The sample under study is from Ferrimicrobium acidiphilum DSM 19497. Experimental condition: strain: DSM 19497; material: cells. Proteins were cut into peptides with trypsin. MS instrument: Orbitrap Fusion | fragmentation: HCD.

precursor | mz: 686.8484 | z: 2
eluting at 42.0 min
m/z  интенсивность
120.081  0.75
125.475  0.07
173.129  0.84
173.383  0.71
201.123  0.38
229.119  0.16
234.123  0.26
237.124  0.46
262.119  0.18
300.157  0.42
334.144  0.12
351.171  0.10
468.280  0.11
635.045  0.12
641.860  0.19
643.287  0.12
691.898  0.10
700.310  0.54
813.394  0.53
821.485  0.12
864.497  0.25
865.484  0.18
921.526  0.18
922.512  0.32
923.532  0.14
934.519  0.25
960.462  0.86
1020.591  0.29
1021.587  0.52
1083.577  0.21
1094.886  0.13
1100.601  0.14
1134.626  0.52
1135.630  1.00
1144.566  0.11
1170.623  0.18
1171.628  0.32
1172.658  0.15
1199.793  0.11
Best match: IDAIFLGSYW(+31.99)R
Match probability: 85%
Alternatives: other, 15%
Modifications: dioxidation on W10; Molecular formula: C65H93N15O18; Intensity explained: 31%; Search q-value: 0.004; Protein: Uncharacterized protein (FEAC_25880, A0A0D8FQY1); Organism: Ferrimicrobium acidiphilum; Observed mass: 1371.682 Da; Residues the ladder does not order: I1-D2, S8-R11
Fragment annotation: 643.287 [y4], 700.310 [y5], 813.394 [y6], 960.462 [y7], 229.119 [b2], 300.157 [b3], 201.123 [a2], 120.081 [F immonium]